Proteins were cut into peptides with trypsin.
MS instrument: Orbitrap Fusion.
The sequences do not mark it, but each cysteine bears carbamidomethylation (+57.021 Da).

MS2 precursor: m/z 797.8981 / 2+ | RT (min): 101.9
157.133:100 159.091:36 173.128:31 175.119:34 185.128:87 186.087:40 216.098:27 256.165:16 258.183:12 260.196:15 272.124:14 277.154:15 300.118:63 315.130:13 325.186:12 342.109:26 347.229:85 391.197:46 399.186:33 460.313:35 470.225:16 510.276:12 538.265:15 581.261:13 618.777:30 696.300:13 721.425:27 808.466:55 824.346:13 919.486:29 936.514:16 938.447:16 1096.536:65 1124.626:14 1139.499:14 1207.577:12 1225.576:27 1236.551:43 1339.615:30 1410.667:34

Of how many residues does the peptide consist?
It contains 14 residues.

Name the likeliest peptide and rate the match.
AIANECQSNFISIK
Est. probability: 0.99
Close rivals: none found

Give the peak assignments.
y2 at 260.196 | y3 at 347.229 | y4 at 460.313 | y6 at 721.425 | y7 at 808.466 | y8 at 936.514 | y9 at 1096.536 | y10 at 1225.576 | y11 at 1339.615 | y12 at 1410.667 | b2 at 185.128 | b3 at 256.165 | y8-NH3 at 919.486 | y10-H2O at 1207.577 | a2 at 157.133 | int(AN) at 186.087 | int(QS) at 216.098 | int(ANE) at 315.130

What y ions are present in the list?
y2, y3, y4, y6, y7, y8, y9, y10, y11 and y12.

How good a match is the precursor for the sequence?
Using the theoretical m/z of 797.8983, one obtains an error of -0.3 ppm.